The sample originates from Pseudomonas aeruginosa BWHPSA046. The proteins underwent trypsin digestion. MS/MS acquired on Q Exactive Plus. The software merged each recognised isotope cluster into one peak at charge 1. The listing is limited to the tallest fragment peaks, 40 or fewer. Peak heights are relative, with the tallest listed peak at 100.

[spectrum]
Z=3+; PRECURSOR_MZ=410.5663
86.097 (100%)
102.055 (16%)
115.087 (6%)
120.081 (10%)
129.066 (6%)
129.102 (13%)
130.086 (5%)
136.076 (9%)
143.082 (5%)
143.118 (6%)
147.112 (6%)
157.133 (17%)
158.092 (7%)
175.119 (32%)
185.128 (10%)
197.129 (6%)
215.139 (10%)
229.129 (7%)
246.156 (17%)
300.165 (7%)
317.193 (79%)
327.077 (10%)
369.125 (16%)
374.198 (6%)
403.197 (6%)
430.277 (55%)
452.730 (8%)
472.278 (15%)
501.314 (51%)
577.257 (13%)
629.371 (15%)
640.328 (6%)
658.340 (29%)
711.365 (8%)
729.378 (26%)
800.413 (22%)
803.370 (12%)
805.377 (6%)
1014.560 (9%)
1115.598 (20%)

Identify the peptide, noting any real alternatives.
KTELEGAALAAR
Match confidence: firm

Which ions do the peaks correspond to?
86.097 (imm(L/I)) | 102.055 (imm(E)) | 115.087 (AA-CO internal) | 129.066 (GA internal) | 143.082 (AA internal) | 157.133 (AL-CO internal) | 158.092 (y1-NH3) | 175.119 (y1) | 185.128 (AL internal) | 229.129 (y2-NH3) | 246.156 (y2) | 300.165 (y3-NH3) | 317.193 (y3) | 430.277 (y4) | 472.278 (b4) | 501.314 (y5) | 629.371 (y7) | 640.328 (b6-H2O) | 658.340 (b6) | 711.365 (b7-H2O) | 729.378 (b7) | 800.413 (b8)